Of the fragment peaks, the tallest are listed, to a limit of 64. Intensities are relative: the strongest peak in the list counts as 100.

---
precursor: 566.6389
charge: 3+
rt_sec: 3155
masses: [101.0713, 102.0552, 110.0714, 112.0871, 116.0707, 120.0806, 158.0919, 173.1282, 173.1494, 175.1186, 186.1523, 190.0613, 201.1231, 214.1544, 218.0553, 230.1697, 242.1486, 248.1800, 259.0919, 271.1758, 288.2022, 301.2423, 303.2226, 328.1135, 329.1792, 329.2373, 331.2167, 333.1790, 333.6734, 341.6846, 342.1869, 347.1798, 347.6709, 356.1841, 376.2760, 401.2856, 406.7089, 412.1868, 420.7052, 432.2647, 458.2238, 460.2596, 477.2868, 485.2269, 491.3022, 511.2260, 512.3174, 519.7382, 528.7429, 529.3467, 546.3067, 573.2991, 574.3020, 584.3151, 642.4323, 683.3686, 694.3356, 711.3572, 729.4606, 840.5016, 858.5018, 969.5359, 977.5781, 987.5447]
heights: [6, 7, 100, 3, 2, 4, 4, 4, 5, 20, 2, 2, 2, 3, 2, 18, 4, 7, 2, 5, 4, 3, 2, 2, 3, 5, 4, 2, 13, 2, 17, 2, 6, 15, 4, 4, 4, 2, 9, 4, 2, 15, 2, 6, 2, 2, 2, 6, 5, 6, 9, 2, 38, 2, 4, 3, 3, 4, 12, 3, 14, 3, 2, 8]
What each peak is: 175.1186 (y1), 288.2022 (y2), 401.2856 (y3), 529.3467 (y4), 642.4323 (y5), 729.4606 (y6), 858.5018 (y7), 987.5447 (y8), 331.2167 (b1), 460.2596 (b2), 574.3020 (b3), 711.3572 (b4), 356.1841 (b4++), 420.7052 (b5++), 485.2269 (b6++), 528.7429 (b7++), 158.0919 (y1-NH3), 271.1758 (y2-NH3), 512.3174 (y4-NH3), 969.5359 (y8-H2O), 694.3356 (b4-NH3), 347.1798 (b4-H2O++), 347.6709 (b4-NH3++), 519.7382 (b7-H2O++), 303.2226 (a1), 432.2647 (a2), 546.3067 (a3), 683.3686 (a4), 173.1282 (int(SI-CO)), 201.1231 (int(SI)), 214.1544 (int(IQ-CO)), 242.1486 (int(IQ)), 259.0919 (int(EE)), 329.1792 (int(SIQ)), 458.2238 (int(ESIQ)), 101.0713 (Imm-Q), 102.0552 (Imm-E), 110.0714 (Imm-H), 112.0871 (Imm-R-NH3), 230.1697 (tag ion)
Suggested sequence: [TMT6plex]-TENHEESIQILR
Estimated probability: 99%
Modified residues: a TMT 6/10/11-plex tag on the N-terminus
Chemical formula: C69[13C]4H121N20[15N]O25
Calculated mass: 1696.8947 Da
Precursor error: +0.1 ppm
Matched intensity: 80%
Protein match: Complement component C9 (C9, Q3MHN2)
Location: 212-223
Taxon: Bos taurus
Observed mass: 1696.895 Da
Order not fixed by the main ion series: none

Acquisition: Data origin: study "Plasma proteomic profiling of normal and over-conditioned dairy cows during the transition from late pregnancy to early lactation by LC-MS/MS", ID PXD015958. The biological material was derived from Bos taurus. The sample: strain: Holstein; material: blood plasma. The peptides come from proteins digested with trypsin. Instrument = Q Exactive Plus.